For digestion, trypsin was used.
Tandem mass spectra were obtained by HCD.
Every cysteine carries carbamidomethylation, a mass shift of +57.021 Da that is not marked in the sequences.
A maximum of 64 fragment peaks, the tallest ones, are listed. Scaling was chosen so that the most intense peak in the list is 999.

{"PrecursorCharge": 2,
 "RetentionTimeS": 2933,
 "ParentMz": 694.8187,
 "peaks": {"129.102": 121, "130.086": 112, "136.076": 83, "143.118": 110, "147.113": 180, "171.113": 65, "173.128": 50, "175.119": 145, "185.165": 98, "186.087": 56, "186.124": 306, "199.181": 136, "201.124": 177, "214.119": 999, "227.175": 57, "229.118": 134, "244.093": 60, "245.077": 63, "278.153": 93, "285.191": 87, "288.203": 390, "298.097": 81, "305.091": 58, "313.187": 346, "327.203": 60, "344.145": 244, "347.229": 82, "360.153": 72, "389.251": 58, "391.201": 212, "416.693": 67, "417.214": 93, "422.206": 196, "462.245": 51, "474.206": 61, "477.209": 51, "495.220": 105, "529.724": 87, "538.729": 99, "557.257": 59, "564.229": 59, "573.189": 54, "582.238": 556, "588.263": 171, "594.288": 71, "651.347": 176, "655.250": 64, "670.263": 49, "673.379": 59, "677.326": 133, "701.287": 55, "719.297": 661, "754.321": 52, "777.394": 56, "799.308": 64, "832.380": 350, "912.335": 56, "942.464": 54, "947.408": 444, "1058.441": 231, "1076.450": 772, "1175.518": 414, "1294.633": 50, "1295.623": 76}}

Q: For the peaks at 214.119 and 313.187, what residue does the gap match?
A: The gap amounts to 99.068; the matching residue is valine (V) at residue mass 99.068.

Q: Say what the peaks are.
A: y1-H2O at 129.102, y1-NH3 at 130.086, y1 at 147.113, a2 at 186.124, int. VE-CO at 201.124, b2 at 214.119, int. VE at 229.118, int. ED at 245.077, y2 at 278.153, a3 at 285.191, int. HC at 298.097, int. CGS at 305.091, b3 at 313.187, int. VED at 344.145, y6^2+ at 360.153, y7^2+ at 416.693, y4 at 422.206, y8^2+ at 474.206, int. EDIH at 495.220, y9-H2O^2+ at 529.724, y9^2+ at 538.729, b5 at 557.257, y5-H2O at 564.229, y5 at 582.238, y10^2+ at 588.263, y6-H2O at 701.287, y6 at 719.297, y7 at 832.380, y8 at 947.408, y9-H2O at 1058.441, y9 at 1076.450, y10 at 1175.518

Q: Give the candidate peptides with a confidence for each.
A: (+43.01)-GIVEDIHCGSMK
Confidence: near certain, 99%
Also possible: none found

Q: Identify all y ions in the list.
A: y1, y2, y4, y5, y6, y7, y8, y9 and y10.